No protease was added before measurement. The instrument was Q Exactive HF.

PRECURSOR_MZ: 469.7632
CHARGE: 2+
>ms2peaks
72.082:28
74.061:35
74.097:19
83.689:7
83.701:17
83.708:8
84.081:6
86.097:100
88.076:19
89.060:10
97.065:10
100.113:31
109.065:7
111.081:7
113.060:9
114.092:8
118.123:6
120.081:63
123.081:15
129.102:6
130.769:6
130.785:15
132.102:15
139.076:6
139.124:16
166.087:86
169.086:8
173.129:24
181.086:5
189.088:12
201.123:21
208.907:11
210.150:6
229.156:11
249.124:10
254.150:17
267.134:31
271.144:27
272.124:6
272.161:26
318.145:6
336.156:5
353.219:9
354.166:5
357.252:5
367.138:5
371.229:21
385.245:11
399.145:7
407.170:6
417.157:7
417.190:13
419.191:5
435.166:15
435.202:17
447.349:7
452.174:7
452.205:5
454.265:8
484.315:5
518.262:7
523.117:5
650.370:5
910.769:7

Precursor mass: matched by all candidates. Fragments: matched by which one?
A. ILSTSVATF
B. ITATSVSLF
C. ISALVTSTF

Option C, ISALVTSTF.

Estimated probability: 99%
Identified fragments:
- imm. V, 72.08
- imm. T, 74.06
- imm. L/I, 86.10
- imm. F, 120.08
- y1, 166.09
- a2, 173.13
- internal TS, 189.09
- b2, 201.12
- y2-H2O, 249.12
- b3-H2O, 254.15
- y2, 267.13
- b3, 272.16
- y3-H2O, 336.16
- y3, 354.17
- a4, 357.25
- internal SALV, 371.23
- b4, 385.25
- b5, 484.32